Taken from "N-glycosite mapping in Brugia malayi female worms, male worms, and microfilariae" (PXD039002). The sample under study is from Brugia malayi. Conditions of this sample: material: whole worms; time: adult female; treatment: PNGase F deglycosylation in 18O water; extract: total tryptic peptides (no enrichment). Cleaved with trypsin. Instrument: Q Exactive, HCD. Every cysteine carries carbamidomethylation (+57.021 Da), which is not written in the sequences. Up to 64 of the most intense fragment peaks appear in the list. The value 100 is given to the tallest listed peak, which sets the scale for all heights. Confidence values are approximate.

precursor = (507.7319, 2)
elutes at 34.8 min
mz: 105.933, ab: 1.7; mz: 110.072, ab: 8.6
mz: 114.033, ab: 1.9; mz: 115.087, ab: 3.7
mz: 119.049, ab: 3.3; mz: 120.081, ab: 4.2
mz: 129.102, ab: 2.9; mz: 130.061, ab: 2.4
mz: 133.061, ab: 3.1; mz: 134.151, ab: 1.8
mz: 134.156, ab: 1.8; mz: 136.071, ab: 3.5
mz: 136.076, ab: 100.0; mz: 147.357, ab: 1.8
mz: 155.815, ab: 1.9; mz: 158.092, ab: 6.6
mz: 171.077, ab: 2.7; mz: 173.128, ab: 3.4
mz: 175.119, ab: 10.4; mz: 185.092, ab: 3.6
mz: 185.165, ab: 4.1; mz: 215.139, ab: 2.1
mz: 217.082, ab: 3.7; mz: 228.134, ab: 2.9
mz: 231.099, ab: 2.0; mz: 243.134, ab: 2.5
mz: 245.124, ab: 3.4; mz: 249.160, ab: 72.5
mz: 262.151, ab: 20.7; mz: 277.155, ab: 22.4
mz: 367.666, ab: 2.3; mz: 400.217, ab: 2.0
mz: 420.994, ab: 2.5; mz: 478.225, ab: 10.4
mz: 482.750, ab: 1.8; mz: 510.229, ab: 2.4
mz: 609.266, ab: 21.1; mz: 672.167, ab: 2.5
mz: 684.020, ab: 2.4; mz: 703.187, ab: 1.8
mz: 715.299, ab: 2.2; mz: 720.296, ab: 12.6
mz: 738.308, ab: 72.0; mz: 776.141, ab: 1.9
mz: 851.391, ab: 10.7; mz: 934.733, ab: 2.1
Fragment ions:
| m/z | ion |
|---|---|
| 175.12 | y1 |
| 262.15 | y2 |
| 478.23 | y4 |
| 609.27 | y5 |
| 738.31 | y6 |
| 851.39 | y7 |
| 277.16 | b2 |
| 158.09 | y1-NH3 |
| 245.12 | y2-NH3 |
| 720.30 | y6-H2O |
| 249.16 | a2 |
| 215.14 | int(IE-CO) |
| 217.08 | int(SE) |
| 243.13 | int(IE) |
| 136.08 | Imm-Y |
Putative peptide: YIEMSESR (99%)
Modifications: none
Calculated mass: 1013.4488 Da
Error: +0.4 ppm
Explained intensity: 81%
Species: Brugia malayi
Order not fixed by the main ion series: S5-E6